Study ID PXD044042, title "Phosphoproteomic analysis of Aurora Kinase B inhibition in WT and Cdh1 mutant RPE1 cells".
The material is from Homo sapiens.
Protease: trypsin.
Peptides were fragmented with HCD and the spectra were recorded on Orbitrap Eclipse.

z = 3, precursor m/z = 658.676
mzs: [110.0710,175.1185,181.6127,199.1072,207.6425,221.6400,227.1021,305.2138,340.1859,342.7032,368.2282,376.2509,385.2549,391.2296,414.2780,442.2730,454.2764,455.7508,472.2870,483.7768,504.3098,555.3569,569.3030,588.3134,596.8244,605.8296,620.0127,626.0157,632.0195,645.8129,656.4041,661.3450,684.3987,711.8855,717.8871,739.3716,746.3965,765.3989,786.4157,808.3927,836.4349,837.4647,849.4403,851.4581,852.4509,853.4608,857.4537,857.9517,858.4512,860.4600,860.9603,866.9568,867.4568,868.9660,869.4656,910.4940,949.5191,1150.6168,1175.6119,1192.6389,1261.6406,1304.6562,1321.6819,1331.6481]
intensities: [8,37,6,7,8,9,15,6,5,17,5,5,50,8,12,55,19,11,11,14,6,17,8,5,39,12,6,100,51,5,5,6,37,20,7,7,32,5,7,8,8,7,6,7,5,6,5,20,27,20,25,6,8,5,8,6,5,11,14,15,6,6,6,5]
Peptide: [TMTpro]-HIEPELAGRDS[Phospho]PIR - firm
Formula: C76[13C]7H138N23[15N]2O28P | Monoisotopic mass: 1973.0056 Da | Protein's organism: Homo sapiens | Precursor neutral mass: 1973.006 Da
Matched peaks:
| m/z | ion |
|---|---|
| 175.1185 | y1 |
| 385.2549 | y3 |
| 645.8129 | y11(2+) |
| 442.2730 | b1 |
| 221.6400 | b1(2+) |
| 555.3569 | b2 |
| 684.3987 | b3 |
| 342.7032 | b3(2+) |
| 391.2296 | b4(2+) |
| 910.4940 | b5 |
| 455.7508 | b5(2+) |
| 711.8855 | b10(2+) |
| 368.2282 | y3-NH3 |
| 454.2764 | y4-H3PO4 |
| 569.3030 | y5-H3PO4 |
| 853.4608 | y8-H3PO4 |
| 483.7768 | y9-H3PO4(2+) |
| 1192.6389 | y11-H3PO4 |
| 596.8244 | y11-H3PO4(2+) |
| 1321.6819 | y12-H3PO4 |
| 661.3450 | y12-H3PO4(2+) |
| 717.8871 | y13-H3PO4(2+) |
| 746.3965 | b11-H3PO4(2+) |
| 851.4581 | b13-H3PO4(2+) |
| 414.2780 | a1 |
| 656.4041 | a3 |
| 626.0157 | precursor-H3PO4(3+) |
| 199.1072 | int(EP-CO) |
| 227.1021 | int(EP) |
| 340.1859 | int(IEP) |
| 110.0710 | immonium H |
| 305.2138 | cleaved tag |